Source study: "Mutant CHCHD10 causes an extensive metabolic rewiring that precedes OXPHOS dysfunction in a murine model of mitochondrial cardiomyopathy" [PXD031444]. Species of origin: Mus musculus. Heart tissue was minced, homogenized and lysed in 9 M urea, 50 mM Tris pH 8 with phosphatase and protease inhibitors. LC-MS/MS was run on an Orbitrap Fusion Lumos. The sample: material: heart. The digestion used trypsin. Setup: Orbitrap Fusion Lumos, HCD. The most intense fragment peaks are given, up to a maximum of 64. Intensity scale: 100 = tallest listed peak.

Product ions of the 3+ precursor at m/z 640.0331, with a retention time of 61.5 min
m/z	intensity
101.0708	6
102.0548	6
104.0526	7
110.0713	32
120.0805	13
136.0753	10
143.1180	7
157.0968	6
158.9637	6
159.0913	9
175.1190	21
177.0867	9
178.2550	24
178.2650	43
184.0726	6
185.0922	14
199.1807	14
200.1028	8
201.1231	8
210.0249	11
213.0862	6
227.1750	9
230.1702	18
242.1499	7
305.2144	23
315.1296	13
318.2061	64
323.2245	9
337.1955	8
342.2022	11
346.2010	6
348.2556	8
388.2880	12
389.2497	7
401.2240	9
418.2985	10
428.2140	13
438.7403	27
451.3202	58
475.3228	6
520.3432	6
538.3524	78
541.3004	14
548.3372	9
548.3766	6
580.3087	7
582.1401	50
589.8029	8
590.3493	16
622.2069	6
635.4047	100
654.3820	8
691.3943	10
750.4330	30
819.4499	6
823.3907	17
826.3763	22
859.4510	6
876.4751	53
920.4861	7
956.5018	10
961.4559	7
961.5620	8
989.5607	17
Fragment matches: Q immonium 101.0708 | a2 199.1807 | b2 227.1750 | intact tag 305.2144 | int(DAQ) 315.1296 | y3(2+) 318.2061 | b3 342.2022 | int(LDAQ) 428.2140 | y1 451.3202 | y2-H2O 520.3432 | y2 538.3524 | b5 541.3004 | y3 635.4047 | b6 654.3820 | y4 750.4330 | b10 956.5018
First choice: LLDAQLSTGGIVDPSK[+304.2071] (confidence 99%)
Molecular formula: C78[13C]7H145N19[15N]2O28
Monoisotopic mass: 1917.0743 Da
Mass error: +1.6 ppm
Intensity explained: 42%
Backbone bonds with an ion: 9 of 15
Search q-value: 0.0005
Protein match: Plectin (Plec, Q9QXS1)
Organism: Mus musculus
Observed mass: 1917.077 Da